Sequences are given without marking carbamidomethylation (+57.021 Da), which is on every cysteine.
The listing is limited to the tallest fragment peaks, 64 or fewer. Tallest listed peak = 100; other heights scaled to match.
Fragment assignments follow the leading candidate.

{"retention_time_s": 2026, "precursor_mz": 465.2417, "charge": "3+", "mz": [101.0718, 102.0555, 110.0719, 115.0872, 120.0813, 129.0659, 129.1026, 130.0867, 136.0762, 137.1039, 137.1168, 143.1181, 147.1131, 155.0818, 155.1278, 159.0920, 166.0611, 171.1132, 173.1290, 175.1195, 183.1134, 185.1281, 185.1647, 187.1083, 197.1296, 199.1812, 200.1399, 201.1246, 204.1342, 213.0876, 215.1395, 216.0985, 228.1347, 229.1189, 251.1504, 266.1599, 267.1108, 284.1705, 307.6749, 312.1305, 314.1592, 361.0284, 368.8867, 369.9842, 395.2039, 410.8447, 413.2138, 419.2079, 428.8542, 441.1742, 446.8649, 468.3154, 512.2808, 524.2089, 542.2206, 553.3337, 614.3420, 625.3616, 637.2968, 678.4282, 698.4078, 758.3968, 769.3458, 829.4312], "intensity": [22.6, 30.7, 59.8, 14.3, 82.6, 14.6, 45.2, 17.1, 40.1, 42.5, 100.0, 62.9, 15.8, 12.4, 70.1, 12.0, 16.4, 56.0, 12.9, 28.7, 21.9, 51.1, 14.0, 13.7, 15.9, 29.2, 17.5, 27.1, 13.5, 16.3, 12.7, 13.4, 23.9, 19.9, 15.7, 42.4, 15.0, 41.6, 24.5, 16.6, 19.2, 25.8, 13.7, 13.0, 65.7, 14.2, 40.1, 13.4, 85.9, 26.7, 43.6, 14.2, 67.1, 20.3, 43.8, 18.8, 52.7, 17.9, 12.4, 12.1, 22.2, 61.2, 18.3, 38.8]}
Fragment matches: 137.1168 (y1-H2O); 155.1278 (y1); 512.2808 (y4); 395.2039 (y3-H2O); 110.0719 (imm H); 542.2206 (b5); 266.1599 (y2-H2O); 284.1705 (y2); 413.2138 (y3); 102.0555 (imm E); 441.1742 (b4); 524.2089 (b5-H2O); 769.3458 (b7); 625.3616 (y5); 312.1305 (b3); 637.2968 (b6-H2O)
Candidate: SSHETLNIVEEK(+8.01), very strong
Molecular formula: C52[13C]6H96N14[15N]2O23; Precursor mass error: +4.0 ppm; Explained intensity: 34%; Bond coverage: 8 of 11; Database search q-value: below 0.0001; Source protein: Band 4.1-like protein 2 (EPB41L2, O43491); Location: 682-693; Precursor neutral mass: 1392.703 Da

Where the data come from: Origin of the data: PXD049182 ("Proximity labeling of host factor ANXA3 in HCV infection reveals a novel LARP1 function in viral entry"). Proteolysis: trypsin. Setup: Q Exactive, HCD.